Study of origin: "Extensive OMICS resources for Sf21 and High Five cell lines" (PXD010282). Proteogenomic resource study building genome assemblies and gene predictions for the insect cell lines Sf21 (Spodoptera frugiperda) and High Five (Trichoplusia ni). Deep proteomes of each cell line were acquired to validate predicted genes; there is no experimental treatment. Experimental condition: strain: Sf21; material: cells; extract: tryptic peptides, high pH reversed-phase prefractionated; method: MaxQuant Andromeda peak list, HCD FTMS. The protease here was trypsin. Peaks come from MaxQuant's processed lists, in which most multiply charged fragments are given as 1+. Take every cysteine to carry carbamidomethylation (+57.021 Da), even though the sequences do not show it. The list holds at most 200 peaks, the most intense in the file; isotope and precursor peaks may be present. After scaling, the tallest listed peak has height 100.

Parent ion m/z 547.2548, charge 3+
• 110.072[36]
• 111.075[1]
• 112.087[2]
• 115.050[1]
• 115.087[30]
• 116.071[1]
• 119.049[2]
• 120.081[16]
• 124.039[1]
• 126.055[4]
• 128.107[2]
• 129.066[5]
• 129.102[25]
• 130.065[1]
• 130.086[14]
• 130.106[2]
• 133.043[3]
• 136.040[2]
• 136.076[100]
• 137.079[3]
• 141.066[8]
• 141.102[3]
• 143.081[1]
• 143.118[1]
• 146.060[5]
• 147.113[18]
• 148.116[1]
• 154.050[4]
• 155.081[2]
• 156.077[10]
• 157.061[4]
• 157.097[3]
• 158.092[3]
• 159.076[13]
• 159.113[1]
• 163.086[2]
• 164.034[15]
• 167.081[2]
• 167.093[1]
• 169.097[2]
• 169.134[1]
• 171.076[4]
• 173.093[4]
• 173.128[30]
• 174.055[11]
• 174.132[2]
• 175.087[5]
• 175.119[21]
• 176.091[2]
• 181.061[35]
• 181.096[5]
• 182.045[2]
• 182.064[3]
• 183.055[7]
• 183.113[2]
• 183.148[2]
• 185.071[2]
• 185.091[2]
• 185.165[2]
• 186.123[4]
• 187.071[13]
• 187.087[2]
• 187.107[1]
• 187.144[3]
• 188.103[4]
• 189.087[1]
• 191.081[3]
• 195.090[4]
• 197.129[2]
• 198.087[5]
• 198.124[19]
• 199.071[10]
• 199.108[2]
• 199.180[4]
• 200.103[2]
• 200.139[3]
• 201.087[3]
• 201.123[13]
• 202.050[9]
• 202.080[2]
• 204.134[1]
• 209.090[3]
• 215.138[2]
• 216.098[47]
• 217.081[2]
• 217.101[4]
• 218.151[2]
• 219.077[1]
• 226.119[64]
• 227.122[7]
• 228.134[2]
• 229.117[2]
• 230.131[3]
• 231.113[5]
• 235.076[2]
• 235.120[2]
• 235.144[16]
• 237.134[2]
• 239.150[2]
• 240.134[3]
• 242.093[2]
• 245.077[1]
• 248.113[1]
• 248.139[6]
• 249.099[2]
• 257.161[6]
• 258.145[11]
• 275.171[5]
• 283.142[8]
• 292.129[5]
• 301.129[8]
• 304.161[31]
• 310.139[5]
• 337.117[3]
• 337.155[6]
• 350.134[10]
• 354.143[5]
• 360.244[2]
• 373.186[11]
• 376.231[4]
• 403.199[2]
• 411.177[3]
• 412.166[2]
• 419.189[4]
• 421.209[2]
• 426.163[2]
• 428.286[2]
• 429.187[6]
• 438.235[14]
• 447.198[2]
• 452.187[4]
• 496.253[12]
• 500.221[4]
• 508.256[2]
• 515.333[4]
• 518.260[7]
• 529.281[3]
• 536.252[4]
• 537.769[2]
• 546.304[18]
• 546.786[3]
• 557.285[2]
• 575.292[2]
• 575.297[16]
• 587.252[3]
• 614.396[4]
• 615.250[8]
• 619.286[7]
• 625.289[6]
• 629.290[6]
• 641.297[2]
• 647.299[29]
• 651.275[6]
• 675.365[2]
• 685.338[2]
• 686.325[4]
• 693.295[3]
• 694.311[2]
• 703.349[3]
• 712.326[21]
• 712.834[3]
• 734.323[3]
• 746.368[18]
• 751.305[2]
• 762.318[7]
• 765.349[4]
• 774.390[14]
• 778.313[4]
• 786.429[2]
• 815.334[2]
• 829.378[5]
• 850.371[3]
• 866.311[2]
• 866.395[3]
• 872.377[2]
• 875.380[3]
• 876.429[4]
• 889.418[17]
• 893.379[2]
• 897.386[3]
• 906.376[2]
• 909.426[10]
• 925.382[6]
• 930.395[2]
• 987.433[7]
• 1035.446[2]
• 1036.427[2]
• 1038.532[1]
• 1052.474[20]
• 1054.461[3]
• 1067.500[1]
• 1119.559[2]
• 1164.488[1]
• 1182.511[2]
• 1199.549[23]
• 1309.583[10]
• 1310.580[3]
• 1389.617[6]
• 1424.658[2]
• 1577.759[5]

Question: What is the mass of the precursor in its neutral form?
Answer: The expression (m/z − 1.00728) × 3 evaluates to 1638.743 Da.

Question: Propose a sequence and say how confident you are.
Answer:
1. SQPQFYDAQHYQK (prob. 0.99)

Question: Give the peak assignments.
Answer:
  147.113 y1
  275.171 y2
  438.235 y3
  575.297 y4
  703.349 y5
  774.390 y6
  889.418 y7
  1052.474 y8
  1199.549 y9
  1424.658 y11
  216.098 b2
  129.102 y1-H2O
  130.086 y1-NH3
  257.161 y2-H2O
  258.145 y2-NH3
  421.209 y3-NH3
  557.285 y4-H2O
  686.325 y5-NH3
  1035.446 y8-NH3
  1182.511 y9-NH3
  198.087 b2-H2O
  199.071 b2-NH3
  188.103 a2
  350.134 YDA internal
  373.186 PQF internal
  426.163 FYD internal
  429.187 QHY internal
  452.187 DAQH internal
  500.221 AQHY internal
  536.252 PQFY internal
  651.275 PQFYD internal
  110.072 imm. H
  120.081 imm. F
  136.076 imm. Y
  111.075 imm. H iso1
  130.106 y1-H2O iso1
  137.079 imm. Y iso1
  148.116 y1 iso1
  217.101 b2 iso1

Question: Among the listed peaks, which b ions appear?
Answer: b2.